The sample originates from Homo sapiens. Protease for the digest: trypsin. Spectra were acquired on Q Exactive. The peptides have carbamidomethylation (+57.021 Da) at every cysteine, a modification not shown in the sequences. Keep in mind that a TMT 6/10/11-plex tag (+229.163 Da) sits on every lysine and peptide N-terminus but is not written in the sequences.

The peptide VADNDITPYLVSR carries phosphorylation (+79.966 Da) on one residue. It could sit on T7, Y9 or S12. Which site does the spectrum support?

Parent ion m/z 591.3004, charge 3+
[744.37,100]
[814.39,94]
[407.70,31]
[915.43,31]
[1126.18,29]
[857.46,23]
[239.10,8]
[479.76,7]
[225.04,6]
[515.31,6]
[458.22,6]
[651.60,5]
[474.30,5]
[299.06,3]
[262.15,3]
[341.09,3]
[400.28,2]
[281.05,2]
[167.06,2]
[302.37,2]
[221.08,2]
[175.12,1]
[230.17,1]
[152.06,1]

Site: Y9. Peptide: VADNDITPY[+79.9663]LVSR. The modification must be on Y9, not on T7, to fit y6++ at 407.70 and y6 at 814.39. Y9 accounts for y2 at 262.15 and y4 at 474.30, which S12 cannot do.

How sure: almost certain
Assignments:
* 175.12 = y1
* 230.17 = intact tag
* 262.15 = y2
* 341.09 = internal PY[+79.9663]
* 400.28 = b2
* 407.70 = y6++
* 458.22 = y7++
* 474.30 = y4
* 515.31 = b3
* 744.37 = b5
* 814.39 = y6
* 857.46 = b6
* 915.43 = y7